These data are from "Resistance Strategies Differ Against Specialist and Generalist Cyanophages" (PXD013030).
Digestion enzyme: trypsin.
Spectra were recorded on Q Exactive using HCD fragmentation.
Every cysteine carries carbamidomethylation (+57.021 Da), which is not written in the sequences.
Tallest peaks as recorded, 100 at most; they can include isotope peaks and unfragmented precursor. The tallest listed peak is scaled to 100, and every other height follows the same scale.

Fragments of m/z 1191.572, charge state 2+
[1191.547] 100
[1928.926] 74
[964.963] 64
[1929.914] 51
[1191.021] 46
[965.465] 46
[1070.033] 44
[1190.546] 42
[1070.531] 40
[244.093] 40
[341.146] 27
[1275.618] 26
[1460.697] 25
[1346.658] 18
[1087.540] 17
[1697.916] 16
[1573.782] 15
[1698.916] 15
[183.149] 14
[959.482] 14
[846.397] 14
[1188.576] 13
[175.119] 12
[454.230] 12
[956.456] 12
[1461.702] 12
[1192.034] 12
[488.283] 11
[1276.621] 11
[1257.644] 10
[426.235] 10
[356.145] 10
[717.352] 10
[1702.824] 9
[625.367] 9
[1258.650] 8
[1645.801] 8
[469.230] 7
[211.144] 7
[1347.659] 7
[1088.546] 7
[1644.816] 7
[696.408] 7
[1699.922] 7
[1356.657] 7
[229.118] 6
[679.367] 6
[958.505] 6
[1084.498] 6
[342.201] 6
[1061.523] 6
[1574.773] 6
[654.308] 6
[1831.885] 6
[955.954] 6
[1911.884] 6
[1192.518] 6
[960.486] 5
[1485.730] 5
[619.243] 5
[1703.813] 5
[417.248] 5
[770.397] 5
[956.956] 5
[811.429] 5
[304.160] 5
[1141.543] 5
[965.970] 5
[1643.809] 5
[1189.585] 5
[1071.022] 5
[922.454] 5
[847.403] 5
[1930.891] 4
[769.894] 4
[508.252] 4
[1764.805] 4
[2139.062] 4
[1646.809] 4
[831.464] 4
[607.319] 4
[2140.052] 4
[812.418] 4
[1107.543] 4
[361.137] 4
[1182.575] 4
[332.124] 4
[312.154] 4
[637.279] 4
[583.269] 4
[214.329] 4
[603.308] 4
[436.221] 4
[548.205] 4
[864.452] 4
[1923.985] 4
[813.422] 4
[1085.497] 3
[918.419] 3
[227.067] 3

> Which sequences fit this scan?
DQPLPEELNASTQLENDALER (confident)

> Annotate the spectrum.
1928.93 -> y17, 964.96 -> y17²⁺, 1929.91 -> y17 13C, 965.47 -> y17²⁺ 13C, 1070.03 -> y19²⁺, 1070.53 -> y19²⁺ 13C, 244.09 -> b2, 341.15 -> b3, 1275.62 -> y11, 1460.70 -> y13, 1346.66 -> y12, 1087.54 -> y9, 1573.78 -> y14, 183.15 -> internal PL-CO, 959.48 -> y8, 846.40 -> y7, 1188.58 -> y10, 175.12 -> y1, 454.23 -> b4, 956.46 -> y17-NH3²⁺, 1461.70 -> y13 13C, 488.28 -> y4, 1276.62 -> y11 13C, 426.24 -> a4, 356.15 -> internal PEE, 717.35 -> y6, 1702.82 -> y15, 469.23 -> internal LPEE, 211.14 -> internal PL, 1347.66 -> y12 13C, 1088.55 -> y9 13C, 679.37 -> internal PLPEEL, 1061.52 -> y19-NH3²⁺, 1574.77 -> y14 13C, 654.31 -> internal PEELNA, 1831.89 -> y16, 955.95 -> y17-H2O²⁺, 1911.88 -> y17-NH3, 960.49 -> y8 13C, 1703.81 -> y15 13C, 417.25 -> y3, 956.96 -> y17-NH3²⁺ 13C, 304.16 -> y2, 965.97 -> y17²⁺ 13C2, 1189.59 -> y10 13C, 922.45 -> b8, 847.40 -> y7 13C, 2139.06 -> y19, 2140.05 -> y19 13C, 1107.54 -> b10, 1182.58 -> precursor-H2O²⁺, 583.27 -> internal PEELN, 603.31 -> y5, 436.22 -> b4-H2O, 227.07 -> b2-NH3

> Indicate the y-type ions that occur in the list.
y1, y2, y3, y4, y5, y6, y7, y8, y9, y10, y11, y12, y13, y14, y15, y16, y17 and y19.

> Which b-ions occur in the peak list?
b2, b3, b4, b8 and b10.